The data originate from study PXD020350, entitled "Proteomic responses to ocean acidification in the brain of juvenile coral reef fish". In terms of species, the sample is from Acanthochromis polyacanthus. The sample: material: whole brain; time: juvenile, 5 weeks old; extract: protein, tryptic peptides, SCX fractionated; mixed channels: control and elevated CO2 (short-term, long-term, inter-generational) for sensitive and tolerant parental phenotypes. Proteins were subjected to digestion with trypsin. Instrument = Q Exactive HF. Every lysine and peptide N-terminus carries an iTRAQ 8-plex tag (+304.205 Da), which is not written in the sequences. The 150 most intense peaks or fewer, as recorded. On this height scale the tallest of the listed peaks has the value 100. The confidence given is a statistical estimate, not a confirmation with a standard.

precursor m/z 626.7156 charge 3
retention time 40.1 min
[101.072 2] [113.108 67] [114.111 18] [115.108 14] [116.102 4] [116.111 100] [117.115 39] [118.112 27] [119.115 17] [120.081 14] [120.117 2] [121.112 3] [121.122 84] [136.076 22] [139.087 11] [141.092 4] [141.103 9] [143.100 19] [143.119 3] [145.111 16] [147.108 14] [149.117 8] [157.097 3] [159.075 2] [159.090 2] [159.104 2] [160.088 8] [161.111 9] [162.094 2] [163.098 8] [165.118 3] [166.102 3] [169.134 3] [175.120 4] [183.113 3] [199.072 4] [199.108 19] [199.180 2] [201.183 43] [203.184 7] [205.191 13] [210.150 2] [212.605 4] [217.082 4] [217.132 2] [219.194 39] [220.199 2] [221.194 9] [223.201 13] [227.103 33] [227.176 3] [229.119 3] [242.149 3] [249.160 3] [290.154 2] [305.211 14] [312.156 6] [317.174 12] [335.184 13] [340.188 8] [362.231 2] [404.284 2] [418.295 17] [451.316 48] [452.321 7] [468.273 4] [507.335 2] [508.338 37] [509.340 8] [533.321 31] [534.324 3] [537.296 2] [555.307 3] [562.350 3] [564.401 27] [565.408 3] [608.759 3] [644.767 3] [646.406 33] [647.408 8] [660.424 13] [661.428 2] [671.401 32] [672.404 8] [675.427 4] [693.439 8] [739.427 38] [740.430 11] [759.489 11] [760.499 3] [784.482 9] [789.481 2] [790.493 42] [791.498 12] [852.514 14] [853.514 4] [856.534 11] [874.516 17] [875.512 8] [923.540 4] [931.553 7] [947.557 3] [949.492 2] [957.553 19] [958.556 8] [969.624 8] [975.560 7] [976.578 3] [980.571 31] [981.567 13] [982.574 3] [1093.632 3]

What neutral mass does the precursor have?
1877.125 Da, which is the difference m/z − 1.00728 multiplied by 3.

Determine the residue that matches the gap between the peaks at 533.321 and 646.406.
The residue mass of leucine or isoleucine (L/I) is 113.084, which matches the gap of 113.085.

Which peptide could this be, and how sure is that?
LDILDTLPEIK
Assignment confidence: 0.99

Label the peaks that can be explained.
116.111 reporter | 121.122 reporter | 113.108 reporter | 451.316 y1 | 790.493 y4 | 117.115 reporter | 646.406 b3 | 533.321 b2 | 564.401 y2 | 118.112 reporter | 957.553 b6-H2O | 114.111 reporter | 418.295 b1 | 119.115 reporter | 874.516 b5 | 305.211 whole tag | 115.108 reporter | 791.498 y4 M+1 | 759.489 b4 | 875.512 b5 M+1 | 647.408 b3 M+1 | 693.439 y3 | 958.556 b6-H2O M+1 | 340.188 internal LPE | 452.321 y1 M+1 | 975.560 b6 | 675.427 y3-H2O | 116.102 reporter | 760.499 b4 M+1 | 565.408 y2 M+1 | 121.112 reporter | 534.324 b2 M+1 | 120.117 reporter
Looks chimeric with: YSALIAGIIYGK (3+), giving 508.338 y2 | 555.307 b2 | 671.401 y3 | 739.427 b4 | 784.482 y4 | 852.514 b5 | 980.571 b7